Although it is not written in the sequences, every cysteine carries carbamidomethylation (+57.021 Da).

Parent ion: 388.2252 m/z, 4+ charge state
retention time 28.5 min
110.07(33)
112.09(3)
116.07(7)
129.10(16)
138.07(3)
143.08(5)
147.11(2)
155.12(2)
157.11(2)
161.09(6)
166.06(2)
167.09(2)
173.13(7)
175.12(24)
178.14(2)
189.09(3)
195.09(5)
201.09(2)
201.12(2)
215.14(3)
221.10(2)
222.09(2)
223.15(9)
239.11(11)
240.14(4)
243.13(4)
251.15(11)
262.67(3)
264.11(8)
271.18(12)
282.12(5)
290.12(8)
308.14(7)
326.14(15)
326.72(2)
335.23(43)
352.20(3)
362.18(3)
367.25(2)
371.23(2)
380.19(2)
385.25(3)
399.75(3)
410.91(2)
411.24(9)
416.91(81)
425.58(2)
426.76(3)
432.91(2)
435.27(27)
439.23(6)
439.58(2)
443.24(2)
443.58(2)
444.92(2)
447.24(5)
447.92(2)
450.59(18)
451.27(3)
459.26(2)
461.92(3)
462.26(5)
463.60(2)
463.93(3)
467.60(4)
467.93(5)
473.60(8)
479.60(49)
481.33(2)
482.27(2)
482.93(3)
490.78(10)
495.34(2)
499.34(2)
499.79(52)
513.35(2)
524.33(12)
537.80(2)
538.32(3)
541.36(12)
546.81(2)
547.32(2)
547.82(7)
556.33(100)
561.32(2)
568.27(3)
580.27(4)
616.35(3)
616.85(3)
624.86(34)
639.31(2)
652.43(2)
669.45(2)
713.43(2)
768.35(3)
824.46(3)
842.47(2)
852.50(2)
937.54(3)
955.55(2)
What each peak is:
* 110.07 = immonium H
* 112.09 = immonium R-NH3
* 157.11 = y1-H2O
* 161.09 = internal ST-CO
* 173.13 = a2
* 175.12 = y1
* 189.09 = internal ST
* 201.09 = internal EA
* 201.12 = b2
* 215.14 = internal LE-CO
* 221.10 = internal TH-H2O
* 223.15 = internal HL-CO
* 239.11 = internal TH
* 243.13 = internal LE
* 251.15 = internal HL
* 262.67 = y4-NH3++
* 271.18 = y4++
* 308.14 = internal STH-H2O
* 326.14 = internal STH
* 326.72 = y5-NH3++
* 335.23 = y5++
* 352.20 = internal THL
* 362.18 = internal HLE-H2O
* 367.25 = internal PLR
* 380.19 = internal HLE
* 399.75 = y6++
* 411.24 = a4
* 416.91 = y10+++
* 426.76 = y7-NH3++
* 435.27 = y7++
* 439.23 = b4
* 450.59 = y11+++
* 459.26 = b12+++
* 479.60 = y12+++
* 490.78 = y8-H2O++
* 495.34 = internal KPLR
* 499.79 = y8++
* 524.33 = y4-NH3
* 541.36 = y4
* 547.82 = y9-NH3++
* 556.33 = y9++
* 616.35 = y10-NH3++
* 616.85 = y10-NH3++ 13C
* 624.86 = y10++
* 652.43 = y5-NH3
* 669.45 = y5
* 852.50 = y7-NH3
Top hit: LSTHLEAEKPLRR [very high]
Molecular formula: C67H116N22O20; Calculated mass: 1548.8736 Da; Mass error: -1.2 ppm; Bond coverage: 10 of 12; From protein: bMERB domain-containing protein 1 (BMERB1, Q96MC5); Species: Homo sapiens

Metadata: organism=Homo sapiens. For these spectra the fragmentation method was HCD.